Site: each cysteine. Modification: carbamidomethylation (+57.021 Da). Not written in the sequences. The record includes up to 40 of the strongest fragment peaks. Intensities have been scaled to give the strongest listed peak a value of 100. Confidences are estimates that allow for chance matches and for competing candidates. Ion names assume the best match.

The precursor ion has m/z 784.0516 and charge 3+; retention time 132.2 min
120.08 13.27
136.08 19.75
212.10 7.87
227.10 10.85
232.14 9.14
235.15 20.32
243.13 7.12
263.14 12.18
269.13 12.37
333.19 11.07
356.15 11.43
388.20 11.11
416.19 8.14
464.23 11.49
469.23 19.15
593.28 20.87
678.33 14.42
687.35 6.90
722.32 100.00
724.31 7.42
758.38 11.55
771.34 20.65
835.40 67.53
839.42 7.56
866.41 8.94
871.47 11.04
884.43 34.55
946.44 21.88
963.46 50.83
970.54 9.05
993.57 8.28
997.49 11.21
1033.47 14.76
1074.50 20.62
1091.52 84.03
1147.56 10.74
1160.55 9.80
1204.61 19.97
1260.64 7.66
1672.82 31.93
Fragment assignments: 722.32 is y6; 1091.52 is y9; 835.40 is y7; 963.46 is y8; 1672.82 is y14; 946.44 is y8-NH3; 593.28 is y5; 1074.50 is y9-NH3; 235.15 is a2; 1204.61 is y10; 136.08 is imm. Y; 469.23 is int. PEEL; 1033.47 is b9; 678.33 is b6; 120.08 is imm. F; 269.13 is int. PNG; 263.14 is b2; 464.23 is y4; 356.15 is int. PEE; 333.19 is y3; 227.10 is int. PE; 232.14 is y2; 212.10 is int. PN; 243.13 is int. EL
Putative peptide: VYPNGFPEELIQQIEEMTGR 99%
Elemental formula: C104H160N26O34S | Error: +0.8 ppm | Backbone bonds with an ion: 12 of 19 | Protein: Phosphopentomutase (deoB, P63925) | Residues: 103-122 | Taxon: Staphylococcus aureus | Precursor neutral mass: 2349.133 Da

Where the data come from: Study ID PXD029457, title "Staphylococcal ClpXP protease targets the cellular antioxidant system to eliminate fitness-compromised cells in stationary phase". Organism: Staphylococcus aureus. The study asks how Staphylococcus aureus maintains population fitness in stationary phase after growth with excess glucose, proposing that acetate-induced protein damage triggers ClpXP-dependent cell death by degrading antioxidant capacity. Proteomes of a clpP mutant and wild type were compared in stationary phase, with three biological replicates per group. Proteolysis: trypsin. Measurements were performed with Orbitrap Fusion Lumos as the instrument.